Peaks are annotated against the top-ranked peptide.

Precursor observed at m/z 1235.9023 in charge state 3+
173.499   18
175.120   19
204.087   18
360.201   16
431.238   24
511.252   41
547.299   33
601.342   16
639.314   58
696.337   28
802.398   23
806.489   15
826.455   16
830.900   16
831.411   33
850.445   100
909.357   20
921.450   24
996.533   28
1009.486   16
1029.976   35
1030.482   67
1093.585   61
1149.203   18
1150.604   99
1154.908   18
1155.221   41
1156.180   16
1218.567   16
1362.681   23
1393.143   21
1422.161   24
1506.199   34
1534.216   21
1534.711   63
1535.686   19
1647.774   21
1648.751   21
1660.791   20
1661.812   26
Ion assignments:
1150.604  y12
1030.482  y22^2+ isotope
1534.711  y33^2+ isotope
1093.585  y11
639.314  b7
511.252  b6
1029.976  y22^2+
547.299  y11^2+
996.533  y10
696.337  b8
431.238  y4
921.450  b11
802.398  y17^2+
1362.681  y14
1393.143  y29^2+
1647.774  b18
1534.216  y33^2+
1660.791  y18
175.120  y1
601.342  y6
360.201  y3
830.900  y18^2+
826.455  y8
Peptide call: AGDPGLQGPAGP[Oxidation]P[Oxidation]GEKGEPGEDGPSGPDGPP[Oxidation]GPQGLAGQR
Probability: 30%
Observed mass: 3704.685 Da

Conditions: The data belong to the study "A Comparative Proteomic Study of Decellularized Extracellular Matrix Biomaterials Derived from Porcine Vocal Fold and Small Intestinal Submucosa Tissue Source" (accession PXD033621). Taxonomy: Sus scrofa. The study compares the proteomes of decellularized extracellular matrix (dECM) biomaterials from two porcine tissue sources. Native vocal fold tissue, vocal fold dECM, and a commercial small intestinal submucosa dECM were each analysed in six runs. Sample details: material: vocal fold; treatment: decellularized. Peptides were generated by digestion with trypsin. Acquisition was done on Orbitrap Fusion.